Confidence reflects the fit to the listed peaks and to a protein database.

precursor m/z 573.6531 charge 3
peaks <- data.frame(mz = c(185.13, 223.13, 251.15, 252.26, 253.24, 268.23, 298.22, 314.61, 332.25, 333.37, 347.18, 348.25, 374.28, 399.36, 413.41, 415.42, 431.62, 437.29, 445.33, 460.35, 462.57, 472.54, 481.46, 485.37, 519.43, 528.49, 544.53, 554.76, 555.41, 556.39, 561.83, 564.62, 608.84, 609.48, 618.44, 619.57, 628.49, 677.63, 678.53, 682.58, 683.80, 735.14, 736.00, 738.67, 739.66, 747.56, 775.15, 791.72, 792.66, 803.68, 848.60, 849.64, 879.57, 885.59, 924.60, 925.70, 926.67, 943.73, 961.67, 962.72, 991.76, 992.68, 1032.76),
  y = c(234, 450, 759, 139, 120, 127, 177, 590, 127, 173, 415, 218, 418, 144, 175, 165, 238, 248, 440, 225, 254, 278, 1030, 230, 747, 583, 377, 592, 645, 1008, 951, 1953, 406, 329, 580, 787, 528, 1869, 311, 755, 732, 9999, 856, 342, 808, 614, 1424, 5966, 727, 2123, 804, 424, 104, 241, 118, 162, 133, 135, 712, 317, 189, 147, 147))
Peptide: HLDAIIILSDYNR(+10)R(+10) (prob. 0.99)
Theoretical neutral mass: 1717.9378 Da
Share of listed intensity explained: 43%
Protein: Proline dipeptidase (NWMN_1434, A0A0H3KCW8)
Residues: 15-28
Neutral mass: 1717.937 Da
Stretches of unproven order: S9-R13
Assigned peaks: 185.13 = y1, 223.13 = a2, 251.15 = b2, 437.29 = b4, 445.33 = b8^2, 472.54 = y7^2, 677.63 = y11^2, 735.14 = y12^2, 791.72 = y13^2

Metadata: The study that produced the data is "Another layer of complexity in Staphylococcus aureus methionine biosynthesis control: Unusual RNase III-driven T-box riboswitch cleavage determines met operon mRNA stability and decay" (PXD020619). The sample under study is from Staphylococcus aureus subsp. aureus str. Newman. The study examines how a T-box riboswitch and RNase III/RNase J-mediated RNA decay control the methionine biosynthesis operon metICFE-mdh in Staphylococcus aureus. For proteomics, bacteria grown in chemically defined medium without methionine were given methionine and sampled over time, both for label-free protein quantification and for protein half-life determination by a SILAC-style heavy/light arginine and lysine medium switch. Enzyme: trypsin. Fragments were measured at unit resolution, so match them within 0.5 m/z.